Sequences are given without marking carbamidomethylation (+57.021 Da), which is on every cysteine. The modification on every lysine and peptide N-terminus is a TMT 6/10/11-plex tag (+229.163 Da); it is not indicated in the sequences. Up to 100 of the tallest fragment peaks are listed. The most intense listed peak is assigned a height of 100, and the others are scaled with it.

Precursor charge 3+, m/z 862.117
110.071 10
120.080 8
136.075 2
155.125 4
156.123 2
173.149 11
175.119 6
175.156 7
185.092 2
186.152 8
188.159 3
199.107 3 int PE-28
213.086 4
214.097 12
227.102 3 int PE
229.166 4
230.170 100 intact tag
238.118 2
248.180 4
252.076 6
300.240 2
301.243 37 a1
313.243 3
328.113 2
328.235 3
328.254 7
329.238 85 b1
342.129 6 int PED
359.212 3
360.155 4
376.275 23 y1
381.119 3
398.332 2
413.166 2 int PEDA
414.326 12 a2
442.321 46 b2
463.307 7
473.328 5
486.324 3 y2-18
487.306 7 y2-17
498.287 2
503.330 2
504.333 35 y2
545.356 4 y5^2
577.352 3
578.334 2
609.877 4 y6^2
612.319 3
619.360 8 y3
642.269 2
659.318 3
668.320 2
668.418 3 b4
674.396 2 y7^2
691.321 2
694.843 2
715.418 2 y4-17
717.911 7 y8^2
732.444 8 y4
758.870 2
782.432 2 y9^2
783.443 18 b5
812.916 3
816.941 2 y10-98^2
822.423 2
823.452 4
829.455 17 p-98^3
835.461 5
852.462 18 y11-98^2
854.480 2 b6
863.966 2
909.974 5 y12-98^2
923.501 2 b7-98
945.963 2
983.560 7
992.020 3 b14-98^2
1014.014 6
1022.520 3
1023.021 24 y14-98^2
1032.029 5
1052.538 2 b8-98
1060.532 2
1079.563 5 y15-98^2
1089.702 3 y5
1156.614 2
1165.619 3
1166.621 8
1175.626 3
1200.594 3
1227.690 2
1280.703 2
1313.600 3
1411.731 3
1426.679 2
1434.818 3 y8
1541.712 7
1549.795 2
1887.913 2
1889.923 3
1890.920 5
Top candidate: VIPEDAS(ph)ESEEKLDQK (prob. 0.99)
Molecular formula: C100[13C]12H186N22[15N]3O41P
Matched intensity: 66%
Backbone bonds with an ion: 14 of 15
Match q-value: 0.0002
From protein: Activity-dependent neuroprotector homeobox protein (ADNP, Q9H2P0)
Protein positions: 915-930
Precursor neutral mass: 2583.329 Da

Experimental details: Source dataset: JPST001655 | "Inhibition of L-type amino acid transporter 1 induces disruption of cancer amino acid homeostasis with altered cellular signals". Sample species: Homo sapiens. Sample details: material: biliary tract cancer cells; strain: KKU-100; time: 15 min; extract: Fe(III)-IMAC phosphopeptide enrichment. Digestion of the proteins employed trypsin. Instrument | Q Exactive.